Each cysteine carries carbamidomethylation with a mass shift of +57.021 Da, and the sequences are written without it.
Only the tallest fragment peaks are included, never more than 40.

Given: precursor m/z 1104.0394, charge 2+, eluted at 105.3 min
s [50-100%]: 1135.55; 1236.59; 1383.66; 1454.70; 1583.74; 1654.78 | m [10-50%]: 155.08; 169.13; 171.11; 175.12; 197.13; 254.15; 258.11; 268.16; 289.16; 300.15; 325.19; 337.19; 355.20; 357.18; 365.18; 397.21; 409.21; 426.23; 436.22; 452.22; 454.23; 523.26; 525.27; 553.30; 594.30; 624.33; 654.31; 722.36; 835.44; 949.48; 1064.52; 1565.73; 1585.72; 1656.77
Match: VAEGPVAEAFTADNLQAAYGGR (confidence 99%)
Modifications: none
Elemental formula: C96H147N27O33
Calculated mass: 2206.0655 Da
Share of listed intensity explained: 86%
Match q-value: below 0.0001
Source protein: Manganese ABC transporter, ATP-binding protein (sitB, Q5LN47)
Organism: Ruegeria pomeroyi
Order not fixed by the main ion series: V1-A2
Annotation: y1 = 175.12 | y3 = 289.16 | y4 = 452.22 | y5 = 523.26 | y6 = 594.30 | y7 = 722.36 | y8 = 835.44 | y9 = 949.48 | y10 = 1064.52 | y11 = 1135.55 | y12 = 1236.59 | y13 = 1383.66 | y14 = 1454.70 | y15 = 1583.74 | y16 = 1654.78 | b2 = 171.11 | b3 = 300.15 | b4 = 357.18 | b5 = 454.23 | b6 = 553.30 | b7 = 624.33 | y15-H2O = 1565.73 | b5-H2O = 436.22 | a5 = 426.23 | internal GP = 155.08 | internal PV-CO = 169.13 | internal PV = 197.13 | internal GPV = 254.15 | internal AEG = 258.11 | internal PVA = 268.16 | internal GPVA = 325.19 | internal PVAE = 397.21

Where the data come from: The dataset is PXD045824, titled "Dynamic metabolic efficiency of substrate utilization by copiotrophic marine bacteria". Organisms in this study: Alteromonas macleodii and Ruegeria pomeroyi DSS-3. Recorded for this sample: strain: DSS-3; material: cells; medium: acetate. Digestion protease: trypsin. Mass spectrometer: Orbitrap Fusion.